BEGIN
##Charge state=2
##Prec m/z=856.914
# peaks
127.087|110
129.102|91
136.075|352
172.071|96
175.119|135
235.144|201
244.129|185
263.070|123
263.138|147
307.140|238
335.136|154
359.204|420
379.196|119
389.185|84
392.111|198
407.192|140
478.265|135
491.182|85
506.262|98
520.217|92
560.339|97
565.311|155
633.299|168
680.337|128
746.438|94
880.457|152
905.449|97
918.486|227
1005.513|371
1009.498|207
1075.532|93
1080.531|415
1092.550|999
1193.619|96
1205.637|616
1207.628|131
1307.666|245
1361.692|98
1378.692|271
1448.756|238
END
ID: (+57.02)-NYANLAESYSAIPSR - 0.85
PTMs: carbamidomethylation on the N-terminus; Intensity explained: 39%; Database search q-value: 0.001; Measured neutral mass: 1711.813 Da; Residues the ladder does not order: S8-I12, P13-S14
Fragment assignments: 136.075 immonium Y, 172.071 b(1), 175.119 y(1), 307.140 a(2), 335.136 b(2), 359.204 y(3), 520.217 b(4), 633.299 b(5), 880.457 y(8), 1009.498 y(9), 1080.531 y(10), 1193.619 y(11), 1307.666 y(12), 1361.692 y(13)-NH3, 1378.692 y(13)

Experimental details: Biological source: Pseudomonas aeruginosa BWHPSA046. Target proteins of the cyclophostin/cyclipostin analog inhibitor probe CyC32yne were captured from a total lysate of Pseudomonas aeruginosa PAO1 by click-chemistry activity-based protein profiling. Probe-treated lysate was compared with a DMSO control lysate by label-free proteomics. Conditions of this sample: strain: PAO1; material: total cell lysate; extract: streptavidin enrichment of desthiobiotin-clicked proteins. Digestion of the proteins employed trypsin. The peptides were measured on Q Exactive Plus. These are deconvoluted peaks, so an ion of higher charge, the precursor included, can appear at its 1+ m/z.